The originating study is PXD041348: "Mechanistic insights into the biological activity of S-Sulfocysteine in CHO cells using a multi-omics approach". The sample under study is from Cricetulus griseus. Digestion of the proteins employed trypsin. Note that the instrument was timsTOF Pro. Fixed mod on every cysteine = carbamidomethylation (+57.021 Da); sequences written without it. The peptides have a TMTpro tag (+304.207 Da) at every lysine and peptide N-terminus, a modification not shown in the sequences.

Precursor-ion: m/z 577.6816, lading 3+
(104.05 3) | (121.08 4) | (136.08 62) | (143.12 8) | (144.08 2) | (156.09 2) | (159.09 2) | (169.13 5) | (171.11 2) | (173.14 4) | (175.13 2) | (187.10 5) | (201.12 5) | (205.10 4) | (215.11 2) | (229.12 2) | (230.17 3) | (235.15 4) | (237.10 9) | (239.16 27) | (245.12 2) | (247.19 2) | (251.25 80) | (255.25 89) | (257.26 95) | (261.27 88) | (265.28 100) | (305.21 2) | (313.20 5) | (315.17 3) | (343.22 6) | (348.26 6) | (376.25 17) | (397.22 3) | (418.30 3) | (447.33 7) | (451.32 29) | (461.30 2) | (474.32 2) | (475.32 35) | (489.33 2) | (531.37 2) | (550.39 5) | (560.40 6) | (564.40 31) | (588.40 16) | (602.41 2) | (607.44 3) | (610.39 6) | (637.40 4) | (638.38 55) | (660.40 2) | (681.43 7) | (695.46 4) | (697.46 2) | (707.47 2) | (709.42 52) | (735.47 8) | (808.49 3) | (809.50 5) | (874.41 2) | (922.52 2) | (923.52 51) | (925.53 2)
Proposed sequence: AVYAVDLMLK
How sure: 99%
Not ruled out: none in contention
PTMs: only the fixed ones; Monoisotopic mass: 1730.0298 Da; Error: -3.9 ppm; Explained intensity: 37%; Cleavages seen: 9 of 9; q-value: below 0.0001; Protein's organism: Cricetulus griseus; Neutral mass: 1730.023 Da; Residues the ladder does not order: none
Peak labels: [(104.05, "immonium M"), (136.08, "immonium Y"), (305.21, "cleaved tag"), (348.26, "a1"), (376.25, "b1"), (447.33, "a2"), (451.32, "y1"), (475.32, "b2"), (564.40, "y2"), (610.39, "a3"), (638.38, "b3"), (681.43, "a4"), (695.46, "y3"), (709.42, "b4"), (808.49, "b5"), (923.52, "b6")]